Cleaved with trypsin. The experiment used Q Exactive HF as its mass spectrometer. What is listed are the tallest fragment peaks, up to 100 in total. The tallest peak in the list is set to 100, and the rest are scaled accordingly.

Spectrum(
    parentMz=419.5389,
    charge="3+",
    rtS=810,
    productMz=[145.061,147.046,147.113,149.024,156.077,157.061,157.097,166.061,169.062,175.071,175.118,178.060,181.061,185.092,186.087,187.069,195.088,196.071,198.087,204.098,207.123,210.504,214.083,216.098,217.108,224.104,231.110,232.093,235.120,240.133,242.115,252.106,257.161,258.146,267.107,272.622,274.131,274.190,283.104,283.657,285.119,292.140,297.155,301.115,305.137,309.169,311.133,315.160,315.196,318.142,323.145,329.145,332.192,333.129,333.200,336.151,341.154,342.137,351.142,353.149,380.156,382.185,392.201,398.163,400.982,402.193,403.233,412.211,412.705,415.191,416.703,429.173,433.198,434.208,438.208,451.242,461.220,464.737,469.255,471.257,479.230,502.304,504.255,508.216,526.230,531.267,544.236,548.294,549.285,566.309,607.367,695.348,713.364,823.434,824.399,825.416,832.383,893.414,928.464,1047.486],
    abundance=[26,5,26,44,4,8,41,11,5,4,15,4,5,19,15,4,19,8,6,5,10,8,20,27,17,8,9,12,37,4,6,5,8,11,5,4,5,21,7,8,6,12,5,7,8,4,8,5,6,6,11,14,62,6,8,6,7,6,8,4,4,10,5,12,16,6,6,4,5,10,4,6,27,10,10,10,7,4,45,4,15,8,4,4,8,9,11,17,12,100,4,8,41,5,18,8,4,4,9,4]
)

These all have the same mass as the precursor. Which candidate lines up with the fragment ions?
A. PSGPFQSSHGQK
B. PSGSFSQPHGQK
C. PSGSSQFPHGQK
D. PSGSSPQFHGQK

Chosen: C (PSGSSQFPHGQK).

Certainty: 0.99
Ion assignments: 147.11 (y_1) | 157.10 (a_2) | 185.09 (b_2) | 214.08 (internal SGS-H2O) | 224.10 (b_3-H2O) | 232.09 (internal SGS) | 242.12 (b_3) | 257.16 (y_2-H2O) | 258.15 (y_2-NH3) | 283.66 (y_5++) | 292.14 (internal PHG) | 311.13 (b_4-H2O) | 323.15 (internal HGQ) | 329.15 (b_4) | 332.19 (y_3) | 382.19 (internal FPH) | 398.16 (b_5-H2O) | 412.71 (y_7-NH3++) | 451.24 (y_4-H2O) | 464.74 (y_8++) | 469.26 (y_4) | 526.23 (b_6-H2O) | 544.24 (b_6) | 549.29 (y_5-NH3) | 566.31 (y_5) | 713.36 (y_6) | 824.40 (y_7-NH3) | 928.46 (y_8)